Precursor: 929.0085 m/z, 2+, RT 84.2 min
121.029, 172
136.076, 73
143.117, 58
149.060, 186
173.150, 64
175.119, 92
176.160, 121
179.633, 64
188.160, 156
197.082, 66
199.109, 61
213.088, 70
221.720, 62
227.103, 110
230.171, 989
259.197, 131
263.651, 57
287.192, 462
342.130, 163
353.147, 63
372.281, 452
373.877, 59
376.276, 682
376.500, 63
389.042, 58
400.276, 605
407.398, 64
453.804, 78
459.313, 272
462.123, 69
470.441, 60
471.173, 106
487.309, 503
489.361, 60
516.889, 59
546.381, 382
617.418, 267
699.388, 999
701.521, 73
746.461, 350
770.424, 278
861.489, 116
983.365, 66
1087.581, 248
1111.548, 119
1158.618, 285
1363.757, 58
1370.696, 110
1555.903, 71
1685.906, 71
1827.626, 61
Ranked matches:
#1 (tmt)-GLSPDAPEDEAGIK(tmt) - 99%
Monoisotopic mass: 1855.9933 Da; Precursor mass error: +4.9 ppm; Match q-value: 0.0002; Protein match: Acyl-protein thioesterase 2 (Lypla2, Q9WTL7); Protein's organism: Mus musculus; Cleavage: one end was not made by the enzyme
Fragment assignments: 199.109 internal PE-CO; 213.088 internal PD; 227.103 internal PE; 230.171 cleaved tag; 259.197 a1; 287.192 b1; 342.130 internal PED; 372.281 a2; 376.276 y1; 400.276 b2; 459.313 a3; 471.173 internal PEDE; 487.309 b3; 489.361 y2; 546.381 y3; 617.418 y4; 699.388 b5; 746.461 y5; 770.424 b6; 861.489 y6; 1087.581 y8; 1111.548 b9; 1158.618 y9; 1370.696 y11

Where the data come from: Organism: Mus musculus. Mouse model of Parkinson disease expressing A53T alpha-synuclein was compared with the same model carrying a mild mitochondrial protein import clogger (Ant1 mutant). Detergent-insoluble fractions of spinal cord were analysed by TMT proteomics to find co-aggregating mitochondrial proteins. Sample conditions: material: spinal cord, Triton X-100 insoluble fraction; extract: 0.5% Triton X-100 insoluble fraction. The proteins underwent trypsin digestion. The instrument was Orbitrap Fusion Lumos.